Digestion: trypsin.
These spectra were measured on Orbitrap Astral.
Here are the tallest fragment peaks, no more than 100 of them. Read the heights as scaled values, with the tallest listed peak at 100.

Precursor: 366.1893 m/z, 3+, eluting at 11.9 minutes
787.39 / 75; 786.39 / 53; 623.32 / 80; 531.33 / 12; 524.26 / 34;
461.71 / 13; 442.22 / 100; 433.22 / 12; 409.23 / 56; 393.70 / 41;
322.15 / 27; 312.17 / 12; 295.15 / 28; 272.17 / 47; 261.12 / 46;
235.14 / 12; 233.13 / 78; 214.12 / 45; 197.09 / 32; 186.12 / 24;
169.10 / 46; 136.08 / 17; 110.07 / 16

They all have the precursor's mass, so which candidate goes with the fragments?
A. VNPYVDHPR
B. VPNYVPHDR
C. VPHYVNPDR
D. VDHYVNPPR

Candidate A, VNPYVDHPR.

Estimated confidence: confident, 99%
Peak annotations: {"442.22": "y7^2+", "623.32": "y5", "233.13": "int. PY-CO", "409.23": "y3", "786.39": "y6", "272.17": "y2", "261.12": "int. PY", "214.12": "b2", "393.70": "y6^2+", "524.26": "y4", "197.09": "b2-NH3", "295.15": "y7^3+", "186.12": "a2", "136.08": "Imm-Y", "110.07": "Imm-H", "433.22": "y7-H2O^2+", "312.17": "y5^2+"}